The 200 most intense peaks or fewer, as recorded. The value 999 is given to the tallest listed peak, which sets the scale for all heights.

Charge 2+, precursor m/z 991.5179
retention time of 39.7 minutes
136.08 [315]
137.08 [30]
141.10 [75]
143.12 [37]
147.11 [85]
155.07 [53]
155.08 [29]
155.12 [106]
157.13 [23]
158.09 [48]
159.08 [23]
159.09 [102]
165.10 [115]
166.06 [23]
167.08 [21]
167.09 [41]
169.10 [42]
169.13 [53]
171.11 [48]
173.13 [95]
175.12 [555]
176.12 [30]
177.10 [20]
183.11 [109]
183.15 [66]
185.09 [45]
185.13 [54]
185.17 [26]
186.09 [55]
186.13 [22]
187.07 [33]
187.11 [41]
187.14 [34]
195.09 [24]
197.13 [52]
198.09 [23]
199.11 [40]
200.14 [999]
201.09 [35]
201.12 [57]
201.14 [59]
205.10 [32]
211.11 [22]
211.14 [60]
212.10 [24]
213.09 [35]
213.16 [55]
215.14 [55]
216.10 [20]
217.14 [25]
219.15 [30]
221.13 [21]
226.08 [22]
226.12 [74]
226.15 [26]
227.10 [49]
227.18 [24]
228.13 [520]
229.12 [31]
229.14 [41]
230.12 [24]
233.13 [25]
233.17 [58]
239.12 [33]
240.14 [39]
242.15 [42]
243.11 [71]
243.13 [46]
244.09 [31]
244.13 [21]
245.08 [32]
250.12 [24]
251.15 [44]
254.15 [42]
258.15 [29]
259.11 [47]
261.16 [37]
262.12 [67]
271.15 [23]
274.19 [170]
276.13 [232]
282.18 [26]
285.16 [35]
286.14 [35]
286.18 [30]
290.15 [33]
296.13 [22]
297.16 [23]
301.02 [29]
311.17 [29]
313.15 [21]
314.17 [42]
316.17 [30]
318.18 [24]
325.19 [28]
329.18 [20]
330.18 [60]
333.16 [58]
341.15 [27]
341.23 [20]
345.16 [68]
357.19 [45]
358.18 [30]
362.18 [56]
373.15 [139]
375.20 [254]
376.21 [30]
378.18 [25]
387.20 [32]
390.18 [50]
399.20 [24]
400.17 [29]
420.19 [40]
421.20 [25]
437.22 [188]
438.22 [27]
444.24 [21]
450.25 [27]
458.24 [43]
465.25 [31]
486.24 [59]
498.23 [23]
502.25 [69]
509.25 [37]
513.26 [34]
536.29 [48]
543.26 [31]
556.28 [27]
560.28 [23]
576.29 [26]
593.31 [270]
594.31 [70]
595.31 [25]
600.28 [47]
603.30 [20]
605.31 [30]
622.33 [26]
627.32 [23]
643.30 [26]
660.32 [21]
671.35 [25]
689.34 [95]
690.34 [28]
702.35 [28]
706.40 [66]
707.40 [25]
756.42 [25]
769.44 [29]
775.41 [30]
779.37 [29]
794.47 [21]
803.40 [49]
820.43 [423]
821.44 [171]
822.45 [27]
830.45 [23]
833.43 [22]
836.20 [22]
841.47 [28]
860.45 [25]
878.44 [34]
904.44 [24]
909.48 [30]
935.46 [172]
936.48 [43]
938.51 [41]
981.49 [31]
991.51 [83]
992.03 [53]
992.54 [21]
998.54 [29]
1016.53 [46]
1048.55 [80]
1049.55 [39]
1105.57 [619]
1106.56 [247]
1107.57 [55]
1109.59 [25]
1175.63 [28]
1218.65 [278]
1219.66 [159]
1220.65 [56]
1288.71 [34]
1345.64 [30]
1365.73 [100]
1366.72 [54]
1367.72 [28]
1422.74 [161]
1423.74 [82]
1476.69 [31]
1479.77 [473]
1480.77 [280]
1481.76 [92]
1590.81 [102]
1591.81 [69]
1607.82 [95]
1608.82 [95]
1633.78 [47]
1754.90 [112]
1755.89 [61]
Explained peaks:
175.12  y1
290.15  y2
437.22  y3
536.29  y4
593.31  y5
706.40  y6
820.43  y7
935.46  y8
1048.55  y9
1105.57  y10
1218.65  y11
1365.73  y12
1422.74  y13
1479.77  y14
1607.82  y15
1754.90  y16
228.13  b2
375.20  b3
560.28  b5
158.09  y1-NH3
420.19  y3-NH3
803.40  y7-NH3
1590.81  y15-NH3
211.11  b2-NH3
357.19  b3-H2O
358.18  b3-NH3
486.24  b4-NH3
543.26  b5-NH3
600.28  b6-NH3
200.14  a2
991.51  parent++
143.12  int. LG-CO
171.11  int. LG
177.10  int. GF-CO
186.09  int. QG
201.12  int. LD-CO
205.10  int. GF
229.12  int. LD
233.17  int. IF-CO
243.11  int. QGG
261.16  int. IF
262.12  int. GGF
276.13  int. FQ
285.16  int. NIG
286.14  int. GLD
318.18  int. GFL
333.16  int. FQG
390.18  int. FQGG
176.12  y1 iso1
201.14  a2 iso1
229.14  b2 iso1
376.21  b3 iso1
438.22  y3 iso1
594.31  y5 iso1
707.40  y6 iso1
821.44  y7 iso1
822.45  y7 iso2
1049.55  y9 iso1
1106.56  y10 iso1
1107.57  y10 iso2
1219.66  y11 iso1
1220.65  y11 iso2
1423.74  y13 iso1
1480.77  y14 iso1
1591.81  y15-NH3 iso1
1608.82  y15 iso1
1755.89  y16 iso1
Proposed sequence: NIFQGGFLGLDNIGVFDR
P(correct): 99%
PTMs: none
Calculated monoisotopic mass: 1981.0058 Da
Error: +7.8 ppm
Share of listed intensity explained: 61%
Bonds covered: 16 of 17
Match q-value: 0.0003
Source protein: Mannosylglycerate hydrolase MGH1-like glycoside hydrolase domain-containing protein (NITMOv2_0996, A0A0K2G902)
Species: Nitrospira moscoviensis
Order not fixed by the main ion series: N1-I2

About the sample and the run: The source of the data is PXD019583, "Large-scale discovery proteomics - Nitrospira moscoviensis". Organism of origin: Nitrospira moscoviensis. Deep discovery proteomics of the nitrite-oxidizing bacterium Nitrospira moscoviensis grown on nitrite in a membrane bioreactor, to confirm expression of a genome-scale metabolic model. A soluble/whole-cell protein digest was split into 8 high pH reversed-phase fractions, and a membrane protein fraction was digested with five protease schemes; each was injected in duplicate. The sample: strain: M-1; genome: NZ_CP011801.1; material: cells; medium: NOB mineral salts medium with nitrite; setting: membrane bioreactor, steady state; extract: membrane protein fraction (DDM solubilised). Proteins were proteolysed with trypsin. Measurements were performed with Q Exactive as the instrument.